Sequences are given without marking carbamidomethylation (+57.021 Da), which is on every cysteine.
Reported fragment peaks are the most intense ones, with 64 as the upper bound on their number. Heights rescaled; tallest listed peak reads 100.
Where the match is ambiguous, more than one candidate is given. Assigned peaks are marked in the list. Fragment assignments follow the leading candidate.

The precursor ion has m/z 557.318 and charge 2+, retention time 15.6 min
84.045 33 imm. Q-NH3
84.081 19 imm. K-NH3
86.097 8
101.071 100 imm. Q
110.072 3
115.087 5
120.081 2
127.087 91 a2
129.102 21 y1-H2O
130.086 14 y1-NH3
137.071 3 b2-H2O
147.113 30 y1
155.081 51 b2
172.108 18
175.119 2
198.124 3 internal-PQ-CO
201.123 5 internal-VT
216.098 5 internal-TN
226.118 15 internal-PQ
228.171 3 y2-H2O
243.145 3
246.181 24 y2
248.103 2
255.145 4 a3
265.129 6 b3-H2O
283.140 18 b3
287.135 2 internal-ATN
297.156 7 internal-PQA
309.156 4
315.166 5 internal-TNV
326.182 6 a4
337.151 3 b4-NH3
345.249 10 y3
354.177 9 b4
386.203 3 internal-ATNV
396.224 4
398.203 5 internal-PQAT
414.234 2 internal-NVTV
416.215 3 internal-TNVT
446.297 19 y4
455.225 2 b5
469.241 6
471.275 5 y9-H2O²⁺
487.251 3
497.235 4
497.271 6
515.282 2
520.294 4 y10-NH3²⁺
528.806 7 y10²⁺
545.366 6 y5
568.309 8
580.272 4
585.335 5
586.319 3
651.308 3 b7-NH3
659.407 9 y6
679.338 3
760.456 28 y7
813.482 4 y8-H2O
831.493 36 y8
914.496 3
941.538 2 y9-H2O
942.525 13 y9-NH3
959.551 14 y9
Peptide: GPQATNVTVVK - 99%
Elemental formula: C48H84N14O16
Monoisotopic mass: 1112.6190 Da
Intensity explained: 87%
Bond coverage: 10 of 10
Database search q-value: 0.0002
Protein's organism: Roseburia intestinalis
Observed mass: 1112.621 Da

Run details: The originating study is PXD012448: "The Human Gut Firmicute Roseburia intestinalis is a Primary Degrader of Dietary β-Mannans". The sample comes from Roseburia intestinalis L1-82. The sample: strain: L1-82; genome: PRJNA30005; medium: YCFA with 0.5% acetylated galactoglucomannan; time: mid-exponential phase. Digestion protease: trypsin. Acquired on Q Exactive with HCD.